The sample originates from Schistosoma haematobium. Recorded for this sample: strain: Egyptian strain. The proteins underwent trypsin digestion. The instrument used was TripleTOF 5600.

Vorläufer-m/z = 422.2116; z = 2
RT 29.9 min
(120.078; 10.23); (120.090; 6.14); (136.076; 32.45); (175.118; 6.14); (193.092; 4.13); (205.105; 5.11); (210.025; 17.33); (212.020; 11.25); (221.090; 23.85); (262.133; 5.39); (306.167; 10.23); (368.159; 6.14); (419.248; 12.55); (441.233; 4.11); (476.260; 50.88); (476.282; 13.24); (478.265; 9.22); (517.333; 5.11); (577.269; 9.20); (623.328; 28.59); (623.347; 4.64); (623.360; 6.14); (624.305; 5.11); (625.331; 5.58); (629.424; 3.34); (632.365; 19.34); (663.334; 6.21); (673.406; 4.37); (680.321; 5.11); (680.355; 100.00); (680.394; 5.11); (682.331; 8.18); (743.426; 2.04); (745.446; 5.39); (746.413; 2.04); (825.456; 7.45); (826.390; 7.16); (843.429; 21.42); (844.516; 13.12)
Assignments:
  175.118 y1
  419.248 y3
  476.260 y4
  623.328 y5
  680.355 y6
  221.090 b2
  368.159 b3
  663.334 y6-17
  120.078 imm(F)
  136.076 imm(Y)
Peptide: YGFGIMR [secure, 98%]
Modifications: none
Theoretical neutral mass: 842.4109 Da
Error: -2.7 ppm
Intensity explained: 55%
Backbone bonds with an ion: 5 of 6
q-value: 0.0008
Residues whose order the peaks leave open: I5-M6